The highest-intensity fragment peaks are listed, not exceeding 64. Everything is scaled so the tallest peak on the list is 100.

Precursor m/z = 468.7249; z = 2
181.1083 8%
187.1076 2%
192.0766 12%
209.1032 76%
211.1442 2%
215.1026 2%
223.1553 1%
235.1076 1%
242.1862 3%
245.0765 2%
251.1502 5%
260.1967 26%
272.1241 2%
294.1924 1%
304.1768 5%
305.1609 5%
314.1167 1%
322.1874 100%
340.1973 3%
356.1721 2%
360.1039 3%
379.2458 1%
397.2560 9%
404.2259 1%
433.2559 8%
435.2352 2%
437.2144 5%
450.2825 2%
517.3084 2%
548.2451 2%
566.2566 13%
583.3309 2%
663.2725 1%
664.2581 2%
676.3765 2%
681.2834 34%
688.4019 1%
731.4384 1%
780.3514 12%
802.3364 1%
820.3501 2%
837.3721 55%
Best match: VGVDEDFR (0.99)
PTMs: none
Formula: C40H61N11O15
Monoisotopic mass: 935.4349 Da
Error: +0.4 ppm
Cleavages seen: 6 of 7
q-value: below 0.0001
Protein's organism: Chlorobaculum tepidum
Precursor neutral mass: 935.435 Da
Order not shown by the fragments: F7-R8
Peak annotations: 187.1076 (internal VD-CO) | 215.1026 (internal VD) | 245.0765 (internal DE) | 272.1241 (internal GVD) | 304.1768 (y2-H2O) | 305.1609 (y2-NH3) | 322.1874 (y2) | 360.1039 (internal DED) | 437.2144 (y3) | 548.2451 (y4-H2O) | 566.2566 (y4) | 663.2725 (y5-H2O) | 664.2581 (y5-NH3) | 681.2834 (y5) | 780.3514 (y6) | 820.3501 (y7-NH3) | 837.3721 (y7)

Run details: Sample source (organism): Chlorobaculum tepidum TLS. The sample: material: whole cell lysate; time: 20 hours post incubation. The proteins were cleaved with trypsin. Fragmentation mode: HCD.